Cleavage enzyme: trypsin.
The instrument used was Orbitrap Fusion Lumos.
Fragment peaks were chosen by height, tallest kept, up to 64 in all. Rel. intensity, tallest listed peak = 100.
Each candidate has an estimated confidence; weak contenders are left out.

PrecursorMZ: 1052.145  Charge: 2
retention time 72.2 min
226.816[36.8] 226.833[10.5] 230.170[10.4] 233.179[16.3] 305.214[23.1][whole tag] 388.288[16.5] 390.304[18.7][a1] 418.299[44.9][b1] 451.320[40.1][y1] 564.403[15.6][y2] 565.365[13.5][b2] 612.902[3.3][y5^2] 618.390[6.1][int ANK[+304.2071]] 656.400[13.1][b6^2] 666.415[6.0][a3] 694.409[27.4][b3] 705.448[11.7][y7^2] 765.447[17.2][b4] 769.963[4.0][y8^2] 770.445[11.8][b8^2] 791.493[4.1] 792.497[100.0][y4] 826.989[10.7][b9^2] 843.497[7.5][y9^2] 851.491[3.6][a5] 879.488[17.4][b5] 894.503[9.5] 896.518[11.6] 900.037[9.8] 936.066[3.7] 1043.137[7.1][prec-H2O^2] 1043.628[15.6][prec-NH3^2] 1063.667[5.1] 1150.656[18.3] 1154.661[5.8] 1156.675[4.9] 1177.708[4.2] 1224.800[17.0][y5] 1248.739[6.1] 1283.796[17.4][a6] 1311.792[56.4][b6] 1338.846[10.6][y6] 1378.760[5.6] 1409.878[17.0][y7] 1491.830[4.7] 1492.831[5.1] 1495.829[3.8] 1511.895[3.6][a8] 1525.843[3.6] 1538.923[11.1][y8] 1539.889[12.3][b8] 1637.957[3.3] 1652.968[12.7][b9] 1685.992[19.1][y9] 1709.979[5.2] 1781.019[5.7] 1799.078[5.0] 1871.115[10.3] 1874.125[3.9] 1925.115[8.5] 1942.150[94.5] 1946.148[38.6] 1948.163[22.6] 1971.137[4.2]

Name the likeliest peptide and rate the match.
[+304.2071]-IFEANK[+304.2071]PMLK[+304.2071] - 0.99